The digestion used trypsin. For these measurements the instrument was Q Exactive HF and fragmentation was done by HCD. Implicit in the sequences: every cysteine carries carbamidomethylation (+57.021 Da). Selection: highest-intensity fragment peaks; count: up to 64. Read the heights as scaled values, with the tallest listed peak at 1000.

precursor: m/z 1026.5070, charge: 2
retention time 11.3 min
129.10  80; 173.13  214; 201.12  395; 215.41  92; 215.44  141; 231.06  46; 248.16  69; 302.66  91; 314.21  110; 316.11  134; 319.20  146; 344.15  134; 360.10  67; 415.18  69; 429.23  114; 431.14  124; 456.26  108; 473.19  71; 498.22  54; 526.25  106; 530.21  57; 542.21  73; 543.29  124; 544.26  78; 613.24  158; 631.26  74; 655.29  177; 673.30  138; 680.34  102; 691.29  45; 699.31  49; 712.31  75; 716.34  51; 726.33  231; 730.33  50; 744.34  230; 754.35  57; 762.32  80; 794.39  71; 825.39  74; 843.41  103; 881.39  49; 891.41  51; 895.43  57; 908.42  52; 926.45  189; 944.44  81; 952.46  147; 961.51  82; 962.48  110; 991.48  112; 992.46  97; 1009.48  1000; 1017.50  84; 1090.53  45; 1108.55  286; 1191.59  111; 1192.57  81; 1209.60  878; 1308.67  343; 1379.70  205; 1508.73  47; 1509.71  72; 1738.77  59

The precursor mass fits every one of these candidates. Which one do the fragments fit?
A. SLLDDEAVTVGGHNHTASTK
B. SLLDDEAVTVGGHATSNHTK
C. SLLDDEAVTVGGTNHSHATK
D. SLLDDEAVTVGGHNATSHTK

The answer is C.

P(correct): 99%
Ions assigned:
y1-H2O 129.10
a2 173.13
b2 201.12
internal-DD 231.06
y2 248.16
b3 314.21
internal-DEA 316.11
y3 319.20
internal-LDD 344.15
internal-DDE 360.10
internal-DEAV 415.18
b4 429.23
internal-DDEA 431.14
y4 456.26
internal-LDDE 473.19
b5-H2O 526.25
y5 543.29
b5 544.26
b6-H2O 655.29
b6 673.30
y6 680.34
a7 716.34
b7-H2O 726.33
b7 744.34
y7 794.39
b8-H2O 825.39
b8 843.41
y8 895.43
y18^2 926.45
b9 944.44
y9 952.46
y10-H2O 991.48
y10-NH3 992.46
y10 1009.48
precursor-H2O^2 1017.50
y11-H2O 1090.53
y11 1108.55
y12-H2O 1191.59
y12-NH3 1192.57
y12 1209.60
y13 1308.67
y14 1379.70
y15 1508.73
b15 1509.71
y17 1738.77